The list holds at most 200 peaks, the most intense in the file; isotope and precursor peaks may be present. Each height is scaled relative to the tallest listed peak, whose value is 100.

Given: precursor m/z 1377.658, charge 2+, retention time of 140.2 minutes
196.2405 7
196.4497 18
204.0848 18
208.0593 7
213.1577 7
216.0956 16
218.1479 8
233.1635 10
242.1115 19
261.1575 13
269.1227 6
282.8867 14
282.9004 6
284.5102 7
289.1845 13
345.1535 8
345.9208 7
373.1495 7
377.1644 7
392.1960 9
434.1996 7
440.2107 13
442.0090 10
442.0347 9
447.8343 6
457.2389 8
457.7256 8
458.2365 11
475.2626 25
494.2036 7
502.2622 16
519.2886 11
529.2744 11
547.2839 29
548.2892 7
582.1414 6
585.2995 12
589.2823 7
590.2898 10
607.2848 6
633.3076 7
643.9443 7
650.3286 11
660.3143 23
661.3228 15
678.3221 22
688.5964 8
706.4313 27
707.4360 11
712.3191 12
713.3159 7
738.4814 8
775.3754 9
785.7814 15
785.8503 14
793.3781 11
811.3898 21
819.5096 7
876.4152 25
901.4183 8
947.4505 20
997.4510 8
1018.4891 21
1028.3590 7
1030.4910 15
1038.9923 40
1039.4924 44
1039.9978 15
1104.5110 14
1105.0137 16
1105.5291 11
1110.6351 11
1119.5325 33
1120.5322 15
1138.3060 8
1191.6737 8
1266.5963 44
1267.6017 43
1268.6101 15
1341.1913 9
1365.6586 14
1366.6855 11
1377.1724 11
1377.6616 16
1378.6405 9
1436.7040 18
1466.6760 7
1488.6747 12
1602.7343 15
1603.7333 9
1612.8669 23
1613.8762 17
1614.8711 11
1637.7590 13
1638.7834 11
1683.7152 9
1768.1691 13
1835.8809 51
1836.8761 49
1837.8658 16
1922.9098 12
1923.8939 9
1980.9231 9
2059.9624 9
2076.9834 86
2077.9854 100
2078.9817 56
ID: FLASGAMPGSPTSNAVFTAASQADWAAK (confidence 0.99)
Theoretical neutral mass: 2753.3119 Da
Cleavages seen: 17 of 27
Protein: Myosin-10-like (myh14, A0A671X9Y8)
Neutral mass: 2753.301 Da
Annotated peaks:
2077.9854 → y21 13C
2076.9834 → y21
2078.9817 → y21 13C2
1835.8809 → y18
1836.8761 → y18 13C
1039.4924 → y21^2 13C
1266.5963 → y12
1267.6017 → y12 13C
1038.9923 → y21^2
1119.5325 → y11
547.2839 → b6
876.4152 → y8
475.2626 → y4
660.3143 → b7-H2O
678.3221 → b7
1018.4891 → y10
947.4505 → y9
242.1115 → int. PGS
1436.7040 → y14
1105.0137 → y22^2 13C
216.0956 → int. SQ
1837.8658 → y18 13C2
661.3228 → b7-H2O 13C
1120.5322 → y11 13C
1268.6101 → y12 13C2
1039.9978 → y21^2 13C2
1104.5110 → y22^2
1365.6586 → y13
289.1845 → y3
440.2107 → int. PGSPT
261.1575 → b2
1922.9098 → y19
650.3286 → a7
458.2365 → b5-H2O
519.2886 → a6
529.2744 → b6-H2O
233.1635 → a2
590.2898 → y5
2059.9624 → y21-NH3
775.3754 → b8
901.4183 → b10-H2O
218.1479 → y2
548.2892 → b6 13C
373.1495 → int. ADW

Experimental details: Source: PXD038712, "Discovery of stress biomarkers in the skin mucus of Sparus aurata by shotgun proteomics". Material from Sparus aurata was analysed. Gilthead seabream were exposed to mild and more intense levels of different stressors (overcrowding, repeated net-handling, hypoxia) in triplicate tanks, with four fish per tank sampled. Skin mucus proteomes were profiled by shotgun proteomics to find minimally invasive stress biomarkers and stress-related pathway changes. Recorded for this sample: material: skin mucus; treatment: repeated net-handling. Protease for the digest: trypsin. Mass spectrometer used: Q Exactive.